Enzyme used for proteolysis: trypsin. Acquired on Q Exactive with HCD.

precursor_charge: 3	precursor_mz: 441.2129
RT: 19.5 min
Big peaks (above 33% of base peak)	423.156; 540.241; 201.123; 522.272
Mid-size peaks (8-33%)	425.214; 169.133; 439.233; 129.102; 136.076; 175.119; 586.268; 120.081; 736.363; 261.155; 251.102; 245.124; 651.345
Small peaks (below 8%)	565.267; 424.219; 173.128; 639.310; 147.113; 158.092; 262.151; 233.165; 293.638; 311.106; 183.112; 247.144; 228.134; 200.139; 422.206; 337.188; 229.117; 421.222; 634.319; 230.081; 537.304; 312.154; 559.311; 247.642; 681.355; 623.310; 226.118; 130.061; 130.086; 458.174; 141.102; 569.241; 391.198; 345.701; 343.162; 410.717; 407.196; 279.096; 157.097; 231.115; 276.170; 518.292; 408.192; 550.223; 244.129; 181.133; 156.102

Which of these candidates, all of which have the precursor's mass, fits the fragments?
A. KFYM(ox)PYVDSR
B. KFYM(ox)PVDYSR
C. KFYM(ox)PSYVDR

B; KFYM(ox)PVDYSR. Totals of matched b and y ions: 8 for A, 10 for B and 7 for C.

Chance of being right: 99%
Fragment ions:
120.081: imm F
136.076: imm Y
158.092: y1-NH3
175.119: y1
245.124: y2-NH3
262.151: y2
276.170: b2
293.638: b4++
312.154: int. PVD
421.222: b3-H2O
422.206: b3-NH3
425.214: y3
439.233: b3
458.174: int. FYM(ox)
522.272: b4-CH4SO
540.241: y4
569.241: b4-NH3
586.268: b4
639.310: y5
736.363: y6